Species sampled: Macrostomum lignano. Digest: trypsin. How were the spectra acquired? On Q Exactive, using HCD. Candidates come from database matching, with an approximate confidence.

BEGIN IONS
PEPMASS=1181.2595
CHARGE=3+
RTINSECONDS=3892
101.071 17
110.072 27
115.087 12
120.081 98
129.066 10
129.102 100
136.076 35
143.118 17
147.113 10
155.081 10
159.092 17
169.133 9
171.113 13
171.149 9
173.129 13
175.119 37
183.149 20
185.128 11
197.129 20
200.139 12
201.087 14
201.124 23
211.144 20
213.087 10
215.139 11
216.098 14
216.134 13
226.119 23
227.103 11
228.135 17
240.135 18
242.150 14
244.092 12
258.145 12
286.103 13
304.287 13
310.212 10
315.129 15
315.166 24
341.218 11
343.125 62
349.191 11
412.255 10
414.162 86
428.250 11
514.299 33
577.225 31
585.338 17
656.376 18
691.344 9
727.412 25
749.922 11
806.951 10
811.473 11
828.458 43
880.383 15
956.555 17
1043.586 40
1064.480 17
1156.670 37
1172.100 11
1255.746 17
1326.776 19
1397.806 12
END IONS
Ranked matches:
  (ac)-GEGGAYMKDLSFAENFGLSGAAAVISKTAAAPIER 99%
Formula: C156H245N41O51S
Calculated monoisotopic mass: 3540.7559 Da
Intensity explained: 70%
Bond coverage: 19 of 34
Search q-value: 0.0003
Residues the ladder does not order: G1-G3, M7-L10, S11-F16, G17-L18, S19-A21, P32-E34
Ion assignments: 120.081 is immonium F, 414.162 is b5, 343.125 is b4, 828.458 is y8, 1043.586 is y10, 1156.670 is y11, 175.119 is y1, 136.076 is immonium Y, 514.299 is y4, 577.225 is b6, 727.412 is y7, 315.166 is int(GLSG), 201.124 is int(LS), 183.149 is int(PI-CO), 211.144 is int(PI), 1326.776 is y13, 656.376 is y6, 240.135 is int(AAP), 1255.746 is y12, 143.118 is int(GL-CO), 101.071 is int(GA-CO), 956.555 is y9, 1064.480 is b10, 585.338 is y5, 880.383 is b16^2, 315.129 is a4, 242.150 is int(AAV), 216.098 is int(SGA), 201.087 is a2, 171.113 is int(GL), 173.129 is int(LS-CO), 216.134 is int(SK), 286.103 is b3, 1397.806 is y14, 244.092 is int(EN), 258.145 is int(GLS), 129.066 is int(GA), 806.951 is y17^2